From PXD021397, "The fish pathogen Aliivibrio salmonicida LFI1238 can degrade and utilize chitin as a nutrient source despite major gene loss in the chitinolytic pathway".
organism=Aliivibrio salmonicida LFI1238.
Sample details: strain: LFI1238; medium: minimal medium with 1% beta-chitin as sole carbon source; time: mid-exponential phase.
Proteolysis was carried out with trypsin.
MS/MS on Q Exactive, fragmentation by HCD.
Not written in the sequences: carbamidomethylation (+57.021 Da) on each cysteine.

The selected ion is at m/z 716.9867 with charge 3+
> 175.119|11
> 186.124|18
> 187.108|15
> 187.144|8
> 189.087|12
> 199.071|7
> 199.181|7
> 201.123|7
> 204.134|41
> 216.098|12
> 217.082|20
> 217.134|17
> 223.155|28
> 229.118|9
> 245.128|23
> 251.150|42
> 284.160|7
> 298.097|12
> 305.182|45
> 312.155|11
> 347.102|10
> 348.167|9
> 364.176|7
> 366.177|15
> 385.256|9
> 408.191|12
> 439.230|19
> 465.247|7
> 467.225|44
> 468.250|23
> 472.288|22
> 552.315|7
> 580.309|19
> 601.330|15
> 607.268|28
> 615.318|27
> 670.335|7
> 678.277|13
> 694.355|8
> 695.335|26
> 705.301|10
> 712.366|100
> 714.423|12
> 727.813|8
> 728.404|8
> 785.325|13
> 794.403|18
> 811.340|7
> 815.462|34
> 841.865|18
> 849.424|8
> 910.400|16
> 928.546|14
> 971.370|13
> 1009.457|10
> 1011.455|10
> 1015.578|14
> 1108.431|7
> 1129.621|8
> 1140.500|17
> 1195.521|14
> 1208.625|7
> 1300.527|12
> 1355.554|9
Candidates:
1. DTIHLDVCGECHPFYTGK - very high
Calculated mass: 2147.9405 Da | Error: -1.0 ppm | Share of listed intensity explained: 77% | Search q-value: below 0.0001 | Protein's organism: Aliivibrio salmonicida | Precursor neutral mass: 2147.938 Da | Residues the ladder does not order: D1-T2, G17-K18
Interpreted peaks:
> 175.119|11 <?>
> 186.124|18 <y2-H2O>
> 187.108|15 <y2-NH3>
> 187.144|8 <?>
> 189.087|12 <a2>
> 199.071|7 <b2-H2O>
> 199.181|7 <?>
> 201.123|7 <internal LD-CO>
> 204.134|41 <y2>
> 216.098|12 <?>
> 217.082|20 <b2>
> 217.134|17 <internal PF-CO>
> 223.155|28 <internal IH-CO>
> 229.118|9 <internal LD>
> 245.128|23 <internal PF>
> 251.150|42 <internal IH>
> 284.160|7 <?>
> 298.097|12 <internal CH>
> 305.182|45 <y3>
> 312.155|11 <b3-H2O>
> 347.102|10 <internal CGE>
> 348.167|9 <?>
> 364.176|7 <?>
> 366.177|15 <internal HLD>
> 385.256|9 <?>
> 408.191|12 <internal PFY>
> 439.230|19 <a4>
> 465.247|7 <internal HLDV>
> 467.225|44 <b4>
> 468.250|23 <y4>
> 472.288|22 <?>
> 552.315|7 <a5>
> 580.309|19 <b5>
> 601.330|15 <?>
> 607.268|28 <y15^3+>
> 615.318|27 <y5>
> 670.335|7 <?>
> 678.277|13 <y11^2+>
> 694.355|8 <y6-H2O>
> 695.335|26 <b6>
> 705.301|10 <?>
> 712.366|100 <y6>
> 714.423|12 <?>
> 727.813|8 <y12^2+>
> 728.404|8 <?>
> 785.325|13 <y13^2+>
> 794.403|18 <b7>
> 811.340|7 <?>
> 815.462|34 <?>
> 841.865|18 <y14^2+>
> 849.424|8 <y7>
> 910.400|16 <y15^2+>
> 928.546|14 <?>
> 971.370|13 <?>
> 1009.457|10 <y8>
> 1011.455|10 <b9>
> 1015.578|14 <?>
> 1108.431|7 <?>
> 1129.621|8 <?>
> 1140.500|17 <b10>
> 1195.521|14 <y10>
> 1208.625|7 <?>
> 1300.527|12 <b11>
> 1355.554|9 <y11>